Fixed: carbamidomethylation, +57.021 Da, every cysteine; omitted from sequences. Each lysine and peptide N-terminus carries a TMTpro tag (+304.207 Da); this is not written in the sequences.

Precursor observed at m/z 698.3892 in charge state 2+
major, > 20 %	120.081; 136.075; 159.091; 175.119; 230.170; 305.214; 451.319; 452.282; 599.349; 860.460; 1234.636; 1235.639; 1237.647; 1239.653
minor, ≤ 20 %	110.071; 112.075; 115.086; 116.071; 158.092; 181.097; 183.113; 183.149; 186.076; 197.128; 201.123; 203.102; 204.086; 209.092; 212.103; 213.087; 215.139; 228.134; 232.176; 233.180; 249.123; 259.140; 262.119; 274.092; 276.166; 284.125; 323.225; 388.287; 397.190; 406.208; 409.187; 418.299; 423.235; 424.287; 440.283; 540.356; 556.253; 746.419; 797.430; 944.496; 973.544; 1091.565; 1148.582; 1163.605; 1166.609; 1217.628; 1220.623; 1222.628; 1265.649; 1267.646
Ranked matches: {"FFFNIFTR": "secure, 99%"}
Formula: C64[13C]7H99N13[15N]2O14
Calculated monoisotopic mass: 1394.7671 Da
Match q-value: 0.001
Protein: Tissue factor pathway inhibitor (TFPI, P10646)
Position in protein: 70-77
Peak labels: 120.081 = immonium F | 158.092 = y1-NH3+ | 175.119 = y1+ | 259.140 = y2-NH3+ | 276.166 = y2+ | 305.214 = tag ion | 406.208 = y3-NH3+ | 409.187 = int FFN | 423.235 = y3+ | 424.287 = a1+ | 452.282 = b1+ | 599.349 = b2+ | 746.419 = b3+ | 797.430 = y6+ | 860.460 = b4+ | 944.496 = y7+ | 973.544 = b5+

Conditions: The material is from Homo sapiens. For digestion, trypsin was used. Run on Orbitrap Exploris 480, fragmented with HCD.